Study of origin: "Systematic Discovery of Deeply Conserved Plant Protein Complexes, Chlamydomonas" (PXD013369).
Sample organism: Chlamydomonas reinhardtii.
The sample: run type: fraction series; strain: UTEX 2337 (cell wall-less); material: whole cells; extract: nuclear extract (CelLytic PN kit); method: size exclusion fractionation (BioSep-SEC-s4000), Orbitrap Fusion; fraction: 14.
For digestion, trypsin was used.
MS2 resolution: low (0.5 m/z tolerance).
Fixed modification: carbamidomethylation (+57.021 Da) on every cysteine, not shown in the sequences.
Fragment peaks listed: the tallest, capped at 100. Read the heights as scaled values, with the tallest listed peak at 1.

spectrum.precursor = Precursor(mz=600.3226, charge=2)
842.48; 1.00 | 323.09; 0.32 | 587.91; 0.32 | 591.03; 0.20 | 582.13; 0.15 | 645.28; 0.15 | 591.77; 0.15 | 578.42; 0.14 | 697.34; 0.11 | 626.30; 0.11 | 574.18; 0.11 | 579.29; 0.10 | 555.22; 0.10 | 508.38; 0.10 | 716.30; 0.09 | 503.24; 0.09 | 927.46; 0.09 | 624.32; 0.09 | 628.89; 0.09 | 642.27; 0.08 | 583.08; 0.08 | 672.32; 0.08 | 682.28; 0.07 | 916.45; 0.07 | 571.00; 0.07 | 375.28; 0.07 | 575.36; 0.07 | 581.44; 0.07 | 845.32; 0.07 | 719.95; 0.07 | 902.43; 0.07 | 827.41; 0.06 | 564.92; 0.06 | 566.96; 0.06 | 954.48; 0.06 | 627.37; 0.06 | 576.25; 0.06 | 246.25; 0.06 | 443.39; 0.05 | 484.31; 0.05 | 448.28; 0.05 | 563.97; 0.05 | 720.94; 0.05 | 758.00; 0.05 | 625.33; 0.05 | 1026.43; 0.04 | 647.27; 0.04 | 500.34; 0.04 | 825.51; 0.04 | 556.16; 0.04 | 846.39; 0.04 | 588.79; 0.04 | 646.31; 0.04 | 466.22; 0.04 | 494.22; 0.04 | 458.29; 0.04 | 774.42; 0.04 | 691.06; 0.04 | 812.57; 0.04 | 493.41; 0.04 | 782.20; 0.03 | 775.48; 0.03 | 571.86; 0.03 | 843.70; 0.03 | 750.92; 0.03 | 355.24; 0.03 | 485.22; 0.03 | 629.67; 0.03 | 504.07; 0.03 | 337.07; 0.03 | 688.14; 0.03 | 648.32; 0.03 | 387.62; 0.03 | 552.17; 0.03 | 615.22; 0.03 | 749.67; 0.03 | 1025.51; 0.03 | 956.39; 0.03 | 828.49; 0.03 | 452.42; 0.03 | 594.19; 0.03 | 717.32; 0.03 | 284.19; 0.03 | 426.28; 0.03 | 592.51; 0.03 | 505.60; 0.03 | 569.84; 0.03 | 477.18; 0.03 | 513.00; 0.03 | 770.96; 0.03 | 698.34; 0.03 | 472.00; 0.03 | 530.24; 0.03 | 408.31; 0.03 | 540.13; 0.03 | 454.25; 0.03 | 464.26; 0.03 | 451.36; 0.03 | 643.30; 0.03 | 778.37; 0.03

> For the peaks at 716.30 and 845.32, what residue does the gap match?
The spacing of 129.02 matches glutamate (E), whose residue mass is 129.04.

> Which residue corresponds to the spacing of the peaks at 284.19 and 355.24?
The interval measures 71.05 and matches alanine (A), residue mass 71.04.

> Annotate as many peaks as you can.
y(4) (503.24); y(5) (574.18); y(6) (645.28); y(6)++ (323.09); y(7) (716.30); y(8) (845.32); y(9) (916.45); y(10)++ (508.38); b(3) (284.19); b(4) (355.24); b(5) (484.31); b(6) (555.22); b(7) (626.30); b(8) (697.34); b(10) (954.48); b(11) (1025.51); b(5)-H2O (466.22); parent-H2O++ (591.03); y(4) 13C (504.07); y(6) 13C (646.31); y(7) 13C (717.32); y(8) 13C (846.39)

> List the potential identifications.
ALVAEAAAQEAR
Match probability: 99%
Lower-ranked matches: n/a

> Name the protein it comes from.
Splicing factor 3A subunit 1 (CHLRE_06g307450v5, A0A2K3DRF1), residues 360 to 371.

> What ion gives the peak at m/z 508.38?
The peak at m/z 508.38 comes from y(10)++, that is, the last 10 residues (VAEAAAQEAR), charge 2+.

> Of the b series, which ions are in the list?
b3, b4, b5, b6, b7, b8, b10 and b11.